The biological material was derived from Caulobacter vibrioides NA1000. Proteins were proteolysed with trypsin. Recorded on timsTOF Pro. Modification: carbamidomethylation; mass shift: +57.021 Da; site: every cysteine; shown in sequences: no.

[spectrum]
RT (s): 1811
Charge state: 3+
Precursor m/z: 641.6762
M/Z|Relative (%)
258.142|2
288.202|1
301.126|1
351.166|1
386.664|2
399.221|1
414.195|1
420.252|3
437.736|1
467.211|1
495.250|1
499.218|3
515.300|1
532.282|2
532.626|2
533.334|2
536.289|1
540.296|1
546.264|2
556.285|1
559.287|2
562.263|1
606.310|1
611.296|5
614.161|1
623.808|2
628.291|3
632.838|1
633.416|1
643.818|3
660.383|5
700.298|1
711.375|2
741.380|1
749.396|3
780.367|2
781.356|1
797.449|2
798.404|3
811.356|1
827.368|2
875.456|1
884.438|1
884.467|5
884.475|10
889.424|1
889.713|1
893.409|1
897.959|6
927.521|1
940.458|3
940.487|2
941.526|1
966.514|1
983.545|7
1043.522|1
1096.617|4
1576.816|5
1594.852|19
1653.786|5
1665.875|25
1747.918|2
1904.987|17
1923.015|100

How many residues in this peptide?
Its length is 17 residues.

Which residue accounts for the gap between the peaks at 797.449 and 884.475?
The residue mass of serine (S) is 87.032, which matches the gap of 87.026.

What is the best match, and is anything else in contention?
KEAPSDAQIVSHQLMLR 99%

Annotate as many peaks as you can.
| m/z | ion |
|---|---|
| 1923.02 | precursor |
| 1665.88 | y15 |
| 1594.85 | y14 |
| 884.48 | y7 |
| 983.55 | y8 |
| 897.96 | y16^2 |
| 660.38 | y5 |
| 1576.82 | y14-H2O |
| 1096.62 | y9 |
| 749.40 | y13^2 |
| 628.29 | b6 |
| 940.49 | b9 |
| 532.28 | y14^3 |
| 623.81 | b12-NH3^2 |
| 258.14 | b2 |
| 797.45 | y6 |
| 515.30 | y4-NH3 |
| 966.51 | y8-NH3 |
| 399.22 | y6^2 |
| 495.25 | b5-H2O |
| 540.30 | y9-NH3^2 |
| 414.20 | b8^2 |
| 288.20 | y2 |